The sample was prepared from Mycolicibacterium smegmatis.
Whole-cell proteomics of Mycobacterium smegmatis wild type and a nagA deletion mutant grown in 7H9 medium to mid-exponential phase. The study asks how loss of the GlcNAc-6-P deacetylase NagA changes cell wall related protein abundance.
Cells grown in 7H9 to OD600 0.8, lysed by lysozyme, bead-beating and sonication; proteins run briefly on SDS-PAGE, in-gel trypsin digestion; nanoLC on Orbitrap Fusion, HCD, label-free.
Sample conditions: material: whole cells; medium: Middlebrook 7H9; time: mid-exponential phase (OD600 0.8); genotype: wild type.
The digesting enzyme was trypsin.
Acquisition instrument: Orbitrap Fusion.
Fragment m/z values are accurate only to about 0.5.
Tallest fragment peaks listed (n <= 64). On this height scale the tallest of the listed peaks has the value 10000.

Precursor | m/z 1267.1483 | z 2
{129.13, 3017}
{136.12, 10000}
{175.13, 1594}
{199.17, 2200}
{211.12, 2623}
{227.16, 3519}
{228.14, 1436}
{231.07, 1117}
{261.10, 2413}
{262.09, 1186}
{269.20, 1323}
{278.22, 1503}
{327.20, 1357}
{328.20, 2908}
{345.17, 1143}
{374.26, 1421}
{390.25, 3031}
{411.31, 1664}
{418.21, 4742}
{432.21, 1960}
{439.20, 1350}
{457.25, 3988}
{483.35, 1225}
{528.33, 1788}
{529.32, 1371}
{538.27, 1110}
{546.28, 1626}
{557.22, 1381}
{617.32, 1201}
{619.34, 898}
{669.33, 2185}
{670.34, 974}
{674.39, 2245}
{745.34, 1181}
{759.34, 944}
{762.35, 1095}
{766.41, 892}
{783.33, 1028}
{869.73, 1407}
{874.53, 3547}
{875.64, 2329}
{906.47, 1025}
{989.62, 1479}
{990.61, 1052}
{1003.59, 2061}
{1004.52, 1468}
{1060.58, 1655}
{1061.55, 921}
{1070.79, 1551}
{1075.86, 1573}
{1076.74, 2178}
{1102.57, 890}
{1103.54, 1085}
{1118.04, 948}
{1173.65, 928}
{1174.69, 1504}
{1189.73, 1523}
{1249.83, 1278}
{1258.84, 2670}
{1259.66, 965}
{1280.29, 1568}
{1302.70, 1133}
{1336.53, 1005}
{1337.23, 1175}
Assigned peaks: 129.13 -> a2; 175.13 -> y1; 390.25 -> y4; 483.35 -> b6-H2O; 617.32 -> y7; 674.39 -> y8; 745.34 -> b8-NH3; 762.35 -> b8; 874.53 -> y10; 875.64 -> y10 iso1; 989.62 -> y11; 990.61 -> y11 iso1; 1003.59 -> b10; 1004.52 -> b10 iso1; 1060.58 -> y12; 1061.55 -> y12 iso1; 1102.57 -> b11; 1173.65 -> y13; 1302.70 -> y14
Peptide matches:
- GVGSAENFKIVEELADSLGGAVGASR (confidence 98%)
Modifications: none
Chemical formula: C108H177N31O39
Protein: Electron transfer flavoprotein alpha-subunit (etfA, I7FZT6)
Taxon: Mycolicibacterium smegmatis
Neutral mass: 2532.282 Da
Order not shown by the fragments: G1-F8, K9-I10, S17-L18, G20-V22, G23-S25